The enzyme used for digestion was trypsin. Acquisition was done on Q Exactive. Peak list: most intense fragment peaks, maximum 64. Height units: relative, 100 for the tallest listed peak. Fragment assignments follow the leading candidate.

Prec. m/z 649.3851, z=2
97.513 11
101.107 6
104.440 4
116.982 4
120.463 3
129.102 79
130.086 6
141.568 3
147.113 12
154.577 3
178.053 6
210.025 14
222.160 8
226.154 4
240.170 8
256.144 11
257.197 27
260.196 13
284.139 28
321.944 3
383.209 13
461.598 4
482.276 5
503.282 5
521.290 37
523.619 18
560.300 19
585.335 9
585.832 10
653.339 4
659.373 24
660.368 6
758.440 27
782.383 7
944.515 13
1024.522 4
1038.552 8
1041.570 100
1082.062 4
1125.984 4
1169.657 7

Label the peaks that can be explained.
m/z 101.107: a1
m/z 129.102: y1-H2O
m/z 130.086: y1-NH3
m/z 147.113: y1
m/z 226.154: int KP
m/z 240.170: b2-NH3
m/z 256.144: int PW-CO
m/z 257.197: b2
m/z 260.196: y2
m/z 284.139: int PW
m/z 383.209: int PWV
m/z 482.276: int PWVV
m/z 503.282: y4
m/z 521.290: y9++
m/z 560.300: y5
m/z 585.335: y10++
m/z 585.832: y10++ iso1
m/z 653.339: int PWVVGN
m/z 659.373: y6
m/z 758.440: y7
m/z 944.515: y8
m/z 1041.570: y9
m/z 1169.657: y10

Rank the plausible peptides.
KKPWVVGNEIK - 99%

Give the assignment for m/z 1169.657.
The ion y10 accounts for m/z 1169.657: the last 10 residues (KPWVVGNEIK), charge 1+.

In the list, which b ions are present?
b2.

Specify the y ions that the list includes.
y1, y2, y4, y5, y6, y7, y8, y9 and y10.